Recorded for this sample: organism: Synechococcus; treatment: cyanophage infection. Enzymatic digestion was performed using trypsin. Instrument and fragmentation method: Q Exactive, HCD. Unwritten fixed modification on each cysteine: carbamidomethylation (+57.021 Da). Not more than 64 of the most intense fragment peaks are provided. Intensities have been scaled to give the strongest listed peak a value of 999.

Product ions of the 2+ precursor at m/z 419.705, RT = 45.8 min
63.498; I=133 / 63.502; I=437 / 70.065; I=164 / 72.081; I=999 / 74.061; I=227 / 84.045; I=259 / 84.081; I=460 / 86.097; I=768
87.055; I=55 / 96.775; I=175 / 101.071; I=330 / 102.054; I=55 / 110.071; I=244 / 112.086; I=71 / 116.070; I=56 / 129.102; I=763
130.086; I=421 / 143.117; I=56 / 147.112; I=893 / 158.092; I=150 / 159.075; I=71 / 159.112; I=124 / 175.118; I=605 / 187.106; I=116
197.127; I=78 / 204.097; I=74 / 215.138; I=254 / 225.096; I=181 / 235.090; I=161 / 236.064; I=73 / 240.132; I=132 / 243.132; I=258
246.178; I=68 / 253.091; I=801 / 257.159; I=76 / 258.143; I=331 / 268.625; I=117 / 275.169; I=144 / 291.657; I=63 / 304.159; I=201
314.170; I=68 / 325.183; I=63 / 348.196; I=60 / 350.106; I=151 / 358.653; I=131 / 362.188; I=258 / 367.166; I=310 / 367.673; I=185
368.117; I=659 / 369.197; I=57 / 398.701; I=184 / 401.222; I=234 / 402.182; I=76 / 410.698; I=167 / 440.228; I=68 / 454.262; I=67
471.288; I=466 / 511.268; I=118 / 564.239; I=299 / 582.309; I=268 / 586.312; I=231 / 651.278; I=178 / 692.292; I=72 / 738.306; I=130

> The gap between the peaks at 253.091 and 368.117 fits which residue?
A gap of 115.026 fits aspartate (D), residue mass 115.027.

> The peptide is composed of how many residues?
The peptide has 7 residues.

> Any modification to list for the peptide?
No modifications to list.

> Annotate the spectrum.
- 70.07: P immonium
- 72.08: V immonium
- 84.05: Q-NH3 immonium
- 84.08: K-NH3 immonium
- 101.07: Q immonium
- 110.07: H immonium
- 129.10: y1-H2O+
- 130.09: y1-NH3+
- 147.11: y1+
- 197.13: int. PV
- 225.10: a2+
- 253.09: b2+
- 257.16: y2-H2O+
- 258.14: y2-NH3+
- 275.17: y2+
- 325.18: int. PVQ
- 350.11: b3-H2O+
- 362.19: y6++
- 368.12: b3+
- 410.70: prec-H2O++
- 454.26: y4-NH3+
- 471.29: y4+
- 564.24: b5+
- 586.31: y5+
- 692.29: b6+

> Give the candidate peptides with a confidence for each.
1. DHDPVQK	99%

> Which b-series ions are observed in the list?
b2, b3, b5 and b6.